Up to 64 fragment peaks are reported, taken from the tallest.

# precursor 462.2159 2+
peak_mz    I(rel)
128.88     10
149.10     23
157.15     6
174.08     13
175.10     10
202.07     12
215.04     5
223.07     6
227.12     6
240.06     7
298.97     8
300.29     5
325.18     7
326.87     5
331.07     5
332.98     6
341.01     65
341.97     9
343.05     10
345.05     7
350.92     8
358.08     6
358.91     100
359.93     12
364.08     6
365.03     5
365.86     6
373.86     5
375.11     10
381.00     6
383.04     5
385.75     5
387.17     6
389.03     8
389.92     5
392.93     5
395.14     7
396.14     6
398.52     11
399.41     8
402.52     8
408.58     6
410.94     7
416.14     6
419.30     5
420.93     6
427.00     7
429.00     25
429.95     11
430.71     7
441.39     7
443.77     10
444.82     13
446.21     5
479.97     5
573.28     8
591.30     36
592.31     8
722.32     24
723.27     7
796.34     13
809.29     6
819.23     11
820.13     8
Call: NSEIM(ox)GTR (98%)
Elemental formula: C35H62N12O15S | Precursor mass error: -0.6 ppm | Backbone bonds with an ion: 5 of 7 | Observed mass: 922.417 Da
Peak identities: 175.10 y(1) | 722.32 y(6) | 809.29 y(7) | 202.07 b(2) | 331.07 b(3) | 591.30 b(5) | 157.15 y(1)-H2O | 573.28 b(5)-H2O | 174.08 a(2) | 592.31 b(5) 13C | 723.27 y(6) 13C

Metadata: Organisms in this study: Rattus norvegicus and Mus musculus. Fragment m/z values are accurate only to about 0.5.